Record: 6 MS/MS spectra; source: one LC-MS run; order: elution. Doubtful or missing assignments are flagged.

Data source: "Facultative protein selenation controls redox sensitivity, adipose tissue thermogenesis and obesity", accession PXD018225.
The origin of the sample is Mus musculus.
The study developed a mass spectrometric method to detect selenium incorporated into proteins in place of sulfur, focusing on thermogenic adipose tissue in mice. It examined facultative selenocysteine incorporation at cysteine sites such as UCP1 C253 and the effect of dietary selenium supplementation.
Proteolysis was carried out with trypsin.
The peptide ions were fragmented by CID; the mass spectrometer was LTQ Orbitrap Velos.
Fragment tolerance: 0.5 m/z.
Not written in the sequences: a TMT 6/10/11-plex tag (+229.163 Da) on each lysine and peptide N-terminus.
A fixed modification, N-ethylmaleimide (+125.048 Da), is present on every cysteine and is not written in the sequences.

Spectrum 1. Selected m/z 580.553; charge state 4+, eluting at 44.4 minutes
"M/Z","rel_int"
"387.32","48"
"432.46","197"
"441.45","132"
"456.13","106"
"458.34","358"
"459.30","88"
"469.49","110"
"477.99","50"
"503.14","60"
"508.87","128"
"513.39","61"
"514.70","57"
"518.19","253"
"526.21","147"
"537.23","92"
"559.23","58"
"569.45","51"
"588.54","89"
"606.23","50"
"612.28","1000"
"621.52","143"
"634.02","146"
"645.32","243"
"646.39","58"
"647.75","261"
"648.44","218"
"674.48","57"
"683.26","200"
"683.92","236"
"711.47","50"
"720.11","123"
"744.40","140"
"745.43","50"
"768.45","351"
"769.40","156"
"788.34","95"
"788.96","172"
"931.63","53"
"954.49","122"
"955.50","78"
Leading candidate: DGTAAVHFEHAWGD[-18.0106]GVAVLR
Posterior probability: 0.85
Other contenders: nothing close
Modifications: dehydration on D14
Formula: C102[13C]4H156N29[15N]O29
Monoisotopic mass: 2318.1759 Da
Backbone bonds with an ion: 12 of 19
Order not shown by the fragments: D1-T3, E9-H10, D14-G15, V18-R20
Annotation: 458.34 -> y4, 768.45 -> y8, 647.75 -> b10^2, 518.19 -> b12^3, 645.32 -> b5, 683.26 -> b11^2, 432.46 -> b10^3 or b7-18^2, 769.40 -> y8 13C, 526.21 -> y14^3, 621.52 -> b16^3, 744.40 -> b6, 441.45 -> b7^2, 720.11 -> y13^2, 954.49 -> y9, 456.13 -> b11^3, 788.34 -> y14^2, 537.23 -> b13^3, 588.54 -> b15^3, 459.30 -> y4 13C, 955.50 -> y9 13C, 513.39 -> y10^2, 503.14 -> b3, 674.48 -> b11-18^2, 514.70 -> b8^2, 931.63 -> b16^2, 745.43 -> b6 13C, 711.47 -> y7, 477.99 -> y9^2, 387.32 -> y3

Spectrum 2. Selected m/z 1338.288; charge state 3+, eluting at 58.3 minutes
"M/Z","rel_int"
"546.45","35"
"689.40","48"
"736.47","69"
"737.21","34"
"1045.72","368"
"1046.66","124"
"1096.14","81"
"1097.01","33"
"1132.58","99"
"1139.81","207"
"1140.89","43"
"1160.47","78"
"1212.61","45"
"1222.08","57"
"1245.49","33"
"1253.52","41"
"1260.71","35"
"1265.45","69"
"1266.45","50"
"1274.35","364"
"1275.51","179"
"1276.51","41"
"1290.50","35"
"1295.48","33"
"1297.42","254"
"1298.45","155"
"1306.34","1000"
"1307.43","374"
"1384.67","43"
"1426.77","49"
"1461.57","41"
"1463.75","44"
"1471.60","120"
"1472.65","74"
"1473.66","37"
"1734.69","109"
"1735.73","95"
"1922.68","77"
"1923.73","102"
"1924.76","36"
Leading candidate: GEASVTNDNQSESSVSTPSASFEPDVCENPESK with an M+1 precursor
Posterior probability: 0.90
Other contenders: nothing close
Modifications: only the fixed ones
Formula: C160[13C]8H261N41[15N]2O68S
Monoisotopic mass: 4010.8217 Da
Backbone bonds with an ion: 8 of 32
Order not shown by the fragments: G1-Q10, S11-E12, S13-V15, P18-E23, P24-V26, C27-N29, P30-K33
Annotation: 1045.72 -> y16^2, 1139.81 -> y18^2, 1471.60 -> y10, 1734.69 -> b15, 1923.73 -> b17 13C, 1735.73 -> b15 13C, 1096.14 -> y17^2, 1160.47 -> y7, 1922.68 -> b17, 1472.65 -> y10 13C, 736.47 -> y10^2, 1426.77 -> b26^2, 689.40 -> y4, 1461.57 -> b12, 1245.49 -> b10

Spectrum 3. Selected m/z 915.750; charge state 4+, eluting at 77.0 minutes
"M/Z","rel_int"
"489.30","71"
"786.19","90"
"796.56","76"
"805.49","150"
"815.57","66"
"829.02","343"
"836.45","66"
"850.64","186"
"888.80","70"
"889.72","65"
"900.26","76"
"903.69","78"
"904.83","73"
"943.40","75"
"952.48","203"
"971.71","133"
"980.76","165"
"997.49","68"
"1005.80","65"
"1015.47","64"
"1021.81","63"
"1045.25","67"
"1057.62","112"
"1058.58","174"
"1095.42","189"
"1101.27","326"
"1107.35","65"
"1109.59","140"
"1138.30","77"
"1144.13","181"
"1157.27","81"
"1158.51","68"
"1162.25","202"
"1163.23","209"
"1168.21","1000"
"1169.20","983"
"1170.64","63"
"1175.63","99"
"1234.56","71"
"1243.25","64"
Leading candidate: EQGSLATVAAQREEELSALRDQLESTQIK with an M+1 precursor
Posterior probability: 0.80
Other contenders: nothing close
Annotation: 829.02 -> b21^3, 1101.27 -> y28^3, 952.48 -> b24^3, 850.64 -> b14^2, 1058.58 -> a9 or y27^3, 980.76 -> y15^2, 805.49 -> y5, 1109.59 -> y17^2, 971.71 -> b16^2 or y15-18^2, 1057.62 -> b27^3, 1175.63 -> y8, 786.19 -> b13^2 or y18-18^3, 489.30 -> y2, 997.49 -> b8-18, 1045.25 -> y16^2, 815.57 -> b6, 1107.35 -> b19^2, 1015.47 -> b8

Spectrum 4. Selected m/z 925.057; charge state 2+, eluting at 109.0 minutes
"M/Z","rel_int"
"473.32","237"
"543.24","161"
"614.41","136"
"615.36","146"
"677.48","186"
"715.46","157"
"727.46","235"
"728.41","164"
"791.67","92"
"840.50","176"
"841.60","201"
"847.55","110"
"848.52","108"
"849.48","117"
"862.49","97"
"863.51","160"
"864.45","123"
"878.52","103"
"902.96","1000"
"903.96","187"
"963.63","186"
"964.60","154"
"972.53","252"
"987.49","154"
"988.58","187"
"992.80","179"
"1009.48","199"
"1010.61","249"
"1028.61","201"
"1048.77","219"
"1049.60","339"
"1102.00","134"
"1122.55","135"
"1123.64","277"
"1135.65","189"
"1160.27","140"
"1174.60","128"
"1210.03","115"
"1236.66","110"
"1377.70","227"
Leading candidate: EALAIIFFGGQPK
Posterior probability: 0.99
Other contenders: nothing close
Modifications: only the fixed ones
Formula: C83[13C]8H143N17[15N]2O21
Monoisotopic mass: 1848.0915 Da
Backbone bonds with an ion: 7 of 12
Order not shown by the fragments: E1-L3, G9-Q11, P12-K13
Annotation: 473.32 -> y2, 727.46 -> b5, 1009.48 -> y7, 840.50 -> b6, 543.24 -> b3, 715.46 -> y5, 987.49 -> b7, 614.41 -> b4, 1122.55 -> y8, 862.49 -> y6

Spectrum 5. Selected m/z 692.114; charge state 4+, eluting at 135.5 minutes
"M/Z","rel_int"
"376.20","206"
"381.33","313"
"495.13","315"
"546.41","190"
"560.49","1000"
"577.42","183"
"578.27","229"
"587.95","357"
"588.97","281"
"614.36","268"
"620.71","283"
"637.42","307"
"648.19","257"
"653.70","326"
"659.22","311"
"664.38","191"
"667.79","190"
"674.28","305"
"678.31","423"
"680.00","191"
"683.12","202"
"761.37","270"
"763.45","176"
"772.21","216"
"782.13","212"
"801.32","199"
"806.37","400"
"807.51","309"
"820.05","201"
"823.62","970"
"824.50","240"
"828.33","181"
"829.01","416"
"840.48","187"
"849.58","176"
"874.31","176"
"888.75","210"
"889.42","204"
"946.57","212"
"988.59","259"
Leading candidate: TGILM[+15.9949]LNMGGPETLGEVQDFLQR with an M+1 precursor
Posterior probability: 0.90
Other contenders: nothing close
Modifications: oxidation on M5
Formula: C117[13C]4H199N30[15N]O38S2
Monoisotopic mass: 2763.4138 Da
Backbone bonds with an ion: 7 of 22
Order not shown by the fragments: T1-L4, L6-N7, G9-E12, T13-V17, D19-R23
Annotation: 823.62 -> y15^2, 678.31 -> y5, 806.37 -> y6, 653.70 -> y11^2, 761.37 -> b5, 614.36 -> b4, 988.59 -> b7, 888.75 -> y16^2

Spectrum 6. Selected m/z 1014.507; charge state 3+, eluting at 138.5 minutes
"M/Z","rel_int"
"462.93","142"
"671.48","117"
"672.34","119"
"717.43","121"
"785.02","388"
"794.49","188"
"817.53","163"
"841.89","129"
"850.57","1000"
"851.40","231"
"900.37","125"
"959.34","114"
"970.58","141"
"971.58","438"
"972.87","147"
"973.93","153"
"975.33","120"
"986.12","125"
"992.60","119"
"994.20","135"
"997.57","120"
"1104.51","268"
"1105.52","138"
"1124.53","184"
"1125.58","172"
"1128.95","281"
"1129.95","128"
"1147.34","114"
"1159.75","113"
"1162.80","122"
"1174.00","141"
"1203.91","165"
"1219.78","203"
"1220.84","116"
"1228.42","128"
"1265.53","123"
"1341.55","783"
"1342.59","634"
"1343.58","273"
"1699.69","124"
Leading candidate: DLCTHVTPDSYIPCLADLCK with an M+1 precursor
Posterior probability: 0.60
Other contenders: nothing close
Annotation: 850.57 -> b12^2, 1341.55 -> y8, 1342.59 -> y8 13C, 785.02 -> b11-18^2, 1124.53 -> b7, 462.93 -> b5^2, 1699.69 -> b12, 1162.80 -> b17^2, 717.43 -> y3, 671.48 -> y8^2, 959.34 -> y13^2